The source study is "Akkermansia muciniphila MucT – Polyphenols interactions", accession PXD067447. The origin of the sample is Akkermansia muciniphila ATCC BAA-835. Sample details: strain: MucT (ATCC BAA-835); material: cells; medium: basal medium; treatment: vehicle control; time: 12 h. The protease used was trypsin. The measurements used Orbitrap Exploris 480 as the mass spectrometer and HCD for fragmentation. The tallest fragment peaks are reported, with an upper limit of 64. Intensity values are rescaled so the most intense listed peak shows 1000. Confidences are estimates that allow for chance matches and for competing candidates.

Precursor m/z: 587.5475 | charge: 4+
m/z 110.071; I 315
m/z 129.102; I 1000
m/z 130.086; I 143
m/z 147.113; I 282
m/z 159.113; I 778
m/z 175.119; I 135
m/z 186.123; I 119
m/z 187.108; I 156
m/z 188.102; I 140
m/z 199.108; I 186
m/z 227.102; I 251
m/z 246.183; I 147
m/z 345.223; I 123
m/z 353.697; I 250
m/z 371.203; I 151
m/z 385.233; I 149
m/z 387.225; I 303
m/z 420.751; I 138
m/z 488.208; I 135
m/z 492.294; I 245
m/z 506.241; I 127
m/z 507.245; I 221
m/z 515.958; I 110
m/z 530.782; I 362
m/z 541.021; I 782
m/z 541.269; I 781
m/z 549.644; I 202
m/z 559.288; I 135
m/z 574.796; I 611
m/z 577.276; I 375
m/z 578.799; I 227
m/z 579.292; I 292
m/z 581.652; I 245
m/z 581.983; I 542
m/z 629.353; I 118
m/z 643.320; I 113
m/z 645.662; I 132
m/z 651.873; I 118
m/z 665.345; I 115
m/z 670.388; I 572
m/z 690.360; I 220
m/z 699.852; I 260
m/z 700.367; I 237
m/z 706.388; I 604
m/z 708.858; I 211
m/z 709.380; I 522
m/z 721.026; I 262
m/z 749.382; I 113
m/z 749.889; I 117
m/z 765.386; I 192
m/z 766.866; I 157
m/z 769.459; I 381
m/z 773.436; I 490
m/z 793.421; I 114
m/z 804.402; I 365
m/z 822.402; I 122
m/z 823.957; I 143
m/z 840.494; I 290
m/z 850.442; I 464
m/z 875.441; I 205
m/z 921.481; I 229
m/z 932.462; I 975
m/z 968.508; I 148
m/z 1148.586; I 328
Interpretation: SVPEYKNPFHPSTYAHFVAR - 99%
Chemical formula: C110H155N29O29
Monoisotopic mass: 2346.1546 Da
Matched intensity: 28%
Backbone bonds with an ion: 10 of 19
From protein: ErfK/YbiS/YcfS/YnhG family protein (Amuc_0820, B2UQB8)
Protein positions: 39-58
Observed mass: 2346.161 Da
Interpreted peaks:
m/z 110.071; I 315; ann immonium H
m/z 129.102; I 1000; ann unknown
m/z 130.086; I 143; ann unknown
m/z 147.113; I 282; ann unknown
m/z 159.113; I 778; ann a2
m/z 175.119; I 135; ann y1
m/z 186.123; I 119; ann unknown
m/z 187.108; I 156; ann b2
m/z 188.102; I 140; ann unknown
m/z 199.108; I 186; ann unknown
m/z 227.102; I 251; ann unknown
m/z 246.183; I 147; ann unknown
m/z 345.223; I 123; ann y3
m/z 353.697; I 250; ann unknown
m/z 371.203; I 151; ann unknown
m/z 385.233; I 149; ann unknown
m/z 387.225; I 303; ann unknown
m/z 420.751; I 138; ann unknown
m/z 488.208; I 135; ann unknown
m/z 492.294; I 245; ann y4
m/z 506.241; I 127; ann unknown
m/z 507.245; I 221; ann unknown
m/z 515.958; I 110; ann unknown
m/z 530.782; I 362; ann unknown
m/z 541.021; I 782; ann y18++++
m/z 541.269; I 781; ann y18++++ M+1
m/z 549.644; I 202; ann unknown
m/z 559.288; I 135; ann unknown
m/z 574.796; I 611; ann y10++
m/z 577.276; I 375; ann unknown
m/z 578.799; I 227; ann unknown
m/z 579.292; I 292; ann unknown
m/z 581.652; I 245; ann unknown
m/z 581.983; I 542; ann unknown
m/z 629.353; I 118; ann y5
m/z 643.320; I 113; ann y11++
m/z 645.662; I 132; ann y16+++
m/z 651.873; I 118; ann unknown
m/z 665.345; I 115; ann unknown
m/z 670.388; I 572; ann unknown
m/z 690.360; I 220; ann unknown
m/z 699.852; I 260; ann unknown
m/z 700.367; I 237; ann unknown
m/z 706.388; I 604; ann unknown
m/z 708.858; I 211; ann unknown
m/z 709.380; I 522; ann unknown
m/z 721.026; I 262; ann y18+++
m/z 749.382; I 113; ann unknown
m/z 749.889; I 117; ann unknown
m/z 765.386; I 192; ann y13++
m/z 766.866; I 157; ann unknown
m/z 769.459; I 381; ann unknown
m/z 773.436; I 490; ann unknown
m/z 793.421; I 114; ann unknown
m/z 804.402; I 365; ann unknown
m/z 822.402; I 122; ann y14++
m/z 823.957; I 143; ann unknown
m/z 840.494; I 290; ann unknown
m/z 850.442; I 464; ann unknown
m/z 875.441; I 205; ann unknown
m/z 921.481; I 229; ann unknown
m/z 932.462; I 975; ann unknown
m/z 968.508; I 148; ann unknown
m/z 1148.586; I 328; ann y10